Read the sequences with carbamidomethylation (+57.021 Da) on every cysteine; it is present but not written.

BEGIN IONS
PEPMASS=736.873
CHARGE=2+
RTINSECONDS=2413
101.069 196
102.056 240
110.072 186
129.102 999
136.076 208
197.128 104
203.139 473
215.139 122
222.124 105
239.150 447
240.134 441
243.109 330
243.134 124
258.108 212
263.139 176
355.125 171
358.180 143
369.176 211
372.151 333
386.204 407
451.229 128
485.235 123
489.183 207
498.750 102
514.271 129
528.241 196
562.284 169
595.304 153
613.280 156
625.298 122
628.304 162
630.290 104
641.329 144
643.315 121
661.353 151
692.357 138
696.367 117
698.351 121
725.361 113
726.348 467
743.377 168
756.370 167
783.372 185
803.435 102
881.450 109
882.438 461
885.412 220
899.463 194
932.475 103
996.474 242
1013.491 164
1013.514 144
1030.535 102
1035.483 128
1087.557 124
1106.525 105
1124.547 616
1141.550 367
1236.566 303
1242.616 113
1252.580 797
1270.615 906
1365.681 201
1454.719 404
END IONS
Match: QKEPM(ox)IGVNQELA
Reliability: 98%
Protein match: Alpha-S1-casein (CSN1S1, P02662)
Species: Bos taurus
Peak identities: 102.056 (Imm-E); 203.139 (y2+); 215.139 (internal-EL-CO); 239.150 (b2-H2O+); 240.134 (b2-NH3+); 243.109 (internal-NQ); 243.134 (internal-EL); 258.108 (internal-QE); 358.180 (internal-PM(ox)I); 369.176 (b3-NH3+); 372.151 (internal-NQE); 386.204 (b3+); 485.235 (internal-NQEL); 498.750 (b9-NH3++); 514.271 (internal-PM(ox)IGV); 562.284 (b10-H2O++); 630.290 (b5+); 692.357 (b12++); 725.361 (b6-H2O+); 726.348 (b6-NH3+); 743.377 (b6+); 783.372 (b7-NH3+); 881.450 (b8-H2O+); 882.438 (b8-NH3+); 899.463 (b8+); 996.474 (b9-NH3+); 1013.514 (b9+); 1087.557 (y10+); 1124.547 (b10-NH3+); 1141.550 (b10+); 1242.616 (a11+); 1252.580 (b11-H2O+); 1270.615 (b11+); 1365.681 (b12-H2O+)

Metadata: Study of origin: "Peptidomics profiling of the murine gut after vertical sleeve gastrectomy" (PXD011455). The sample analysed here came from Mus musculus. Prep note: protease digestion skipped. Spectra from Q Exactive.